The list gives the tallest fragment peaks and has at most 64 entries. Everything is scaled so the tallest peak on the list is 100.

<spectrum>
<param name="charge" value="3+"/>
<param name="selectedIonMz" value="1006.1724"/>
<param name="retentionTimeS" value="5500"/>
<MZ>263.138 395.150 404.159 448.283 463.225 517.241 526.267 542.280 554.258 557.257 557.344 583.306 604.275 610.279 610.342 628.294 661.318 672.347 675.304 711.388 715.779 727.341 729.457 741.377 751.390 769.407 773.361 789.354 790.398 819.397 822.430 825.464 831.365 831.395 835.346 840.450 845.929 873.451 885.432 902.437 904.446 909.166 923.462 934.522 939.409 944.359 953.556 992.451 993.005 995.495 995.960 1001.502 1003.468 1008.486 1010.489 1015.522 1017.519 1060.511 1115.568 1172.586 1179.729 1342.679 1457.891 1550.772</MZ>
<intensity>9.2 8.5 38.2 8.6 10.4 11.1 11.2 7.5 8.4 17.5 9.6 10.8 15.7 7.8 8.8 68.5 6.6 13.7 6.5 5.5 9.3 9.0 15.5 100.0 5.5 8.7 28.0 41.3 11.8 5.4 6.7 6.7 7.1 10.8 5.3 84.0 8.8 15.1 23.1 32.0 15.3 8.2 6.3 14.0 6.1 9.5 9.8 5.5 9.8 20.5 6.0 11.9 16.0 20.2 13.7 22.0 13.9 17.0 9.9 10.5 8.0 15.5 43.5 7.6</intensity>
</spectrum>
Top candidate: SMIWNSDLIETLELENLLINASITM(ox)H
Confidence: 90%
PTMs: oxidation on M25
Chemical formula: C132H214N32O44S2
Calculated monoisotopic mass: 3015.4933 Da
Precursor mass error: +0.7 ppm
Intensity explained: 17%
Backbone bonds with an ion: 7 of 25
Protein: Succinate dehydrogenase [ubiquinone] flavoprotein subunit 1, mitochondrial (SDH1-1, O82663)
Protein's organism: Arabidopsis thaliana
Measured neutral mass: 3015.495 Da
Fragment annotation: [(404.159, "y3"), (517.241, "y4"), (604.275, "y5"), (789.354, "y7"), (902.437, "y8"), (1015.522, "y9"), (1060.511, "b9")]

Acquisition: The sample material stems from Arabidopsis thaliana. Recorded for this sample: extract: IgG bead affinity purification, in-gel tryptic digest. The proteins underwent trypsin digestion. Instrument | maXis.